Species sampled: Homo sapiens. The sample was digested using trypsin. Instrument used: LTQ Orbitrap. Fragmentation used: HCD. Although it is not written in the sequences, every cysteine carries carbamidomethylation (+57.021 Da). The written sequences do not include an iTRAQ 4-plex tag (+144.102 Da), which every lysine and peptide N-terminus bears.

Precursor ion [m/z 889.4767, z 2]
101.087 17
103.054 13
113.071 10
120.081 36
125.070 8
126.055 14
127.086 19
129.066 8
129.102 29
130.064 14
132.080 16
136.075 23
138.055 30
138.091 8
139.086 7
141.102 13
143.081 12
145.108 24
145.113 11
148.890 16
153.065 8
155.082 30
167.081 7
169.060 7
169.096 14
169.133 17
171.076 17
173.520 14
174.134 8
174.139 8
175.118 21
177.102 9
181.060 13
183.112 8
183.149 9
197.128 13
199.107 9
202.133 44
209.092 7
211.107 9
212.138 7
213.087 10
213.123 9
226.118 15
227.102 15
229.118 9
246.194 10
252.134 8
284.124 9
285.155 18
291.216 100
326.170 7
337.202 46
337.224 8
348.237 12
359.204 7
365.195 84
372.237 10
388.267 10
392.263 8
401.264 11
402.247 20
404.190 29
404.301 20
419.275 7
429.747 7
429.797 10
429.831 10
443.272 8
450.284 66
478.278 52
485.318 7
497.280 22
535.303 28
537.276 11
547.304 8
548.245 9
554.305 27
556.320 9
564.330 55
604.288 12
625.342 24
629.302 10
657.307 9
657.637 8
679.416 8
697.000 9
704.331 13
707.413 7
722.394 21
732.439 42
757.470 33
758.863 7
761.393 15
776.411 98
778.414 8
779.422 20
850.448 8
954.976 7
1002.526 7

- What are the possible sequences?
  GYLGPEQLPDCLK
Confidence in the match: 99%

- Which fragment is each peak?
  136.075 Imm-Y
174.134 a1
202.133 b1
284.124 int(GPE)
291.216 y1
326.170 int(LPD)
337.202 a2
365.195 b2
404.301 y2
450.284 a3
478.278 b3
535.303 b4
547.304 y3-NH3
564.330 y3
761.393 b6
776.411 y5
1002.526 b8

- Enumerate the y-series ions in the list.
  y1, y2, y3 and y5.

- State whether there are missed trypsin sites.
  Missed cleavages: none.

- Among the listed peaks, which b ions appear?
  b1, b2, b3, b4, b6 and b8.

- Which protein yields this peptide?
  Malate dehydrogenase, mitochondrial (MDH2, P40926), residues 79 to 91.